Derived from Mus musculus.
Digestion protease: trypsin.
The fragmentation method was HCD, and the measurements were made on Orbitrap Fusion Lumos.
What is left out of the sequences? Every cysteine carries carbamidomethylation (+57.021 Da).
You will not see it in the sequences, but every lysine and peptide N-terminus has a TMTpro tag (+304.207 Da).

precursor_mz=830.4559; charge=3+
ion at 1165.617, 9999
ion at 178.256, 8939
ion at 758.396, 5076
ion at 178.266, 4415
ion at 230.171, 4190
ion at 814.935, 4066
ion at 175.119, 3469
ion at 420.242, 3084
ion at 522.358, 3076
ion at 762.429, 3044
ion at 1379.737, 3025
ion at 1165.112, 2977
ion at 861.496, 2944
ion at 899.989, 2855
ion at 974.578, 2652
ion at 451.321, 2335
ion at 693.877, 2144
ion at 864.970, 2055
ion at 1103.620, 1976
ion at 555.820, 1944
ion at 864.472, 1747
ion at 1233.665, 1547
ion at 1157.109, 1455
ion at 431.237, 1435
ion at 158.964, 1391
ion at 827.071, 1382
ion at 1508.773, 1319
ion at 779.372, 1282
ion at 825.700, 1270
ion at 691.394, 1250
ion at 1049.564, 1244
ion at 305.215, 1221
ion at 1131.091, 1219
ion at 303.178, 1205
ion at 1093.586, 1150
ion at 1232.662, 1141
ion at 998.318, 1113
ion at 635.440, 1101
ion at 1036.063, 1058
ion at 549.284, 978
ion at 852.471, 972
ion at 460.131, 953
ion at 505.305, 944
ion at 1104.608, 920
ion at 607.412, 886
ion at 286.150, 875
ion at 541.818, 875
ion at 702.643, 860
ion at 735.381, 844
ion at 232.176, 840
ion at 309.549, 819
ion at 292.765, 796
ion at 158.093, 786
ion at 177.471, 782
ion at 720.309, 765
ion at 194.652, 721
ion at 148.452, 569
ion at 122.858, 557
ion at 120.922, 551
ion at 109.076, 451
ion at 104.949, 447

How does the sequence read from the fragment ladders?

With a charge of 3+, the precursor at m/z 830.4559 amounts to 2488.346 Da as a neutral molecule.

y series, C-terminal residue first, counted from water plus a proton (19.018):
y1 175.119: +156.101 = R
y2 303.178: +128.059 = Q
y3 431.237: +128.059 = Q
y5 691.394: +260.157 = maybe F + L/I; order not shown
y6 762.429: +71.035 = A
y7 861.496: +99.067 = V
y8 974.578: +113.082 = L/I
y9 1103.620: +129.042 = E
y10 1232.662: +129.042 = E
y11 1379.737: +147.075 = F
y12 1508.773: +129.036 = E
From: last y ion; to: whole peptide (MH+); difference: 980.58 = an unassigned stretch

Stepping through the b ions from the N-terminus, beginning from a proton (1.007):
b1 420.242: +419.235 = D with the terminal +304.21
b2 549.284: +129.042 = E

Between the cleavages of b 549.284 and y 1508.773, by the precursor mass: 432.30 = K(+304.21)

What the steps support is DEKEFEELVA<260.157>QQR; they leave the rest open. L stands for leucine or isoleucine, which have the same mass.

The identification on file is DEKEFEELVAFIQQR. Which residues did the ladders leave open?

FI accounts for the 260.157 gap (calc. 260.152).
The peptide's calculated mass is 2488.346 Da.

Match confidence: almost certain, 99%
Peak labels:
y1: 175.12
y2: 303.18
y3: 431.24
y5: 691.39
y6: 762.43
y7: 861.50
y8: 974.58
y9: 1103.62
y10: 1232.66
y11: 1379.74
y12: 1508.77
b1: 420.24
b2: 549.28
b4(2+): 555.82
b6(2+): 693.88
b7(2+): 758.40
b8(2+): 814.94
b9(2+): 864.47
b10(2+): 899.99
y1-NH3: 158.09
y2-NH3: 286.15
whole tag: 305.22
b9(2+) 13C: 864.97
y10 13C: 1233.67